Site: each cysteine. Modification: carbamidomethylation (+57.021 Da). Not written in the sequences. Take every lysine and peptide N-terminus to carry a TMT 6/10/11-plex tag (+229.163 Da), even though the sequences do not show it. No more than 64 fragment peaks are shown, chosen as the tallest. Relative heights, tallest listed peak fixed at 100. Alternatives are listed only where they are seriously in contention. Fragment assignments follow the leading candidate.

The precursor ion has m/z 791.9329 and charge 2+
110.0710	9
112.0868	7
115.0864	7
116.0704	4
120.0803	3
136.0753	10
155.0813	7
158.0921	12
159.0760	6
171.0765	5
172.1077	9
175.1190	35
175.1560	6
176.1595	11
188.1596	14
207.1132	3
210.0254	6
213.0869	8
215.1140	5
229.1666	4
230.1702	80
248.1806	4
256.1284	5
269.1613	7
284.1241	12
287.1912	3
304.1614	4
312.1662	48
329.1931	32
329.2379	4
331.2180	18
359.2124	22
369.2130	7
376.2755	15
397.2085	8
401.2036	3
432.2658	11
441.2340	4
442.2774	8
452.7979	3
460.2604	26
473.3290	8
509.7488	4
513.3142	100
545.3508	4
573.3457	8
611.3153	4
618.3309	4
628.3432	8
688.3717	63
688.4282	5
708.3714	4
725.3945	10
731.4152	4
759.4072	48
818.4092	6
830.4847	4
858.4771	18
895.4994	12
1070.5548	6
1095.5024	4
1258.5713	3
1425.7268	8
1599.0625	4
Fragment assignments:
  175.1190 y1
  329.1931 y3
  442.2774 y4
  513.3142 y5
  628.3432 y6
  725.3945 y7
  895.4994 y9
  359.2124 b1
  460.2604 b2
  573.3457 b3
  688.3717 b4
  759.4072 b5
  858.4771 b6
  1070.5548 b8
  158.0921 y1-NH3
  215.1140 y2-NH3
  312.1662 y3-NH3
  611.3153 y6-NH3
  708.3714 y7-NH3
  331.2180 a1
  432.2658 a2
  545.3508 a3
  731.4152 a5
  830.4847 a6
  155.0813 internal PG
  213.0869 internal PN(+0.98)
  284.1241 internal PN(+0.98)A
  397.2085 internal PN(+0.98)AI
  401.2036 internal TIDA
  112.0868 imm R-NH3
  230.1702 intact tag
Suggested sequence: ETIDAVPN(+0.98)AIPGR (confidence 99%)
Error: -3.3 ppm
Bonds covered: 11 of 12
Taxon: Homo sapiens
Observed mass: 1581.851 Da

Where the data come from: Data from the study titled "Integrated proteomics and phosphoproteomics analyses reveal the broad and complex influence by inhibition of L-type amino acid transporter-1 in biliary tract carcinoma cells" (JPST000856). Sample origin: Homo sapiens. Sample conditions: strain: KKU-213; material: biliary tract cancer cells; extract: whole proteome. Cleavage enzyme: trypsin. Data acquired on Q Exactive.